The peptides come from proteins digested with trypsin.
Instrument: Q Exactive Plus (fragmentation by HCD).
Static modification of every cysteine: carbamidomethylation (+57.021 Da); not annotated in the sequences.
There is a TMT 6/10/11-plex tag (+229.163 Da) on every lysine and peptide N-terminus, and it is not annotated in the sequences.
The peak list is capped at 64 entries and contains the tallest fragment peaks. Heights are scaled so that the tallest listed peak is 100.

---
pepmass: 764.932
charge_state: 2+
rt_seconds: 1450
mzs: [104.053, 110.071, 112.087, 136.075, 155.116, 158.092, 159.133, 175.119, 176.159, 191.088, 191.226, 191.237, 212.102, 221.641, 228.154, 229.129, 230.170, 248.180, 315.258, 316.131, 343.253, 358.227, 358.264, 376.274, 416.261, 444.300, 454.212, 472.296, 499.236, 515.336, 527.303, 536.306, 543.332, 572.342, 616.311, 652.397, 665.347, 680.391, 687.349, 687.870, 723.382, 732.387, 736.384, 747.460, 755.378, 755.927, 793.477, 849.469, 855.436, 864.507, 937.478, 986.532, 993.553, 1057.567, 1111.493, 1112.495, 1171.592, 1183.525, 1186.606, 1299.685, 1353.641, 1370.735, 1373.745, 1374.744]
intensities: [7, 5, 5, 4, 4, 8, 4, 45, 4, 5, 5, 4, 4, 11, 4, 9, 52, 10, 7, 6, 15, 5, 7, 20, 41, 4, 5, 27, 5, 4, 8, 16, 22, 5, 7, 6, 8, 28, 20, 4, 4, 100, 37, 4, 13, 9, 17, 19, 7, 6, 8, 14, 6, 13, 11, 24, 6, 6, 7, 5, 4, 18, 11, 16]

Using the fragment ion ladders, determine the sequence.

Given a precursor m/z of 764.932 and a charge of 2+, the neutral mass equals 1527.849 Da.

The y ladder begins at 19.018 (water plus a proton) and is read from the C-terminus:
y1 376.274: +357.256 = K(+229.16)
y2 536.306: +160.032 = C(+57.02)
y3 665.347: +129.041 = E
y4 736.384: +71.037 = A
y5 849.469: +113.085 = L/I
y6 986.532: +137.063 = H
y7 1057.567: +71.035 = A
y8 1186.606: +129.039 = E
From: last y ion; to: whole peptide (MH+); difference: 342.25 = L/I with the terminal +229.16

b fragments, read from the N-terminus, starting with one proton (1.007):
b1 343.253: +342.246 = L/I with the terminal +229.16
b2 472.296: +129.043 = E
b3 543.332: +71.036 = A
b4 680.391: +137.059 = H
b5 793.477: +113.086 = L/I
b6 864.507: +71.030 = A
b7 993.553: +129.046 = E
Taking water and the last b ion from MH+ leaves 517.29 = a gap (could be C(+57.02) + K(+229.16), in either order)

The sequence assigned to this spectrum is LEAHIAECK, and its computed mass is 1527.848 Da. The ladders do not distinguish L from I.

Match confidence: very strong
Fragment ions: 110.071 H immonium | 230.170 cleaved tag | 315.258 a1 | 343.253 b1 | 358.264 y1-H2O | 376.274 y1 | 444.300 a2 | 472.296 b2 | 515.336 a3 | 536.306 y2 | 543.332 b3 | 652.397 a4 | 665.347 y3 | 680.391 b4 | 736.384 y4 | 755.927 parent-H2O²⁺ | 793.477 b5 | 849.469 y5 | 864.507 b6 | 986.532 y6 | 993.553 b7 | 1057.567 y7 | 1186.606 y8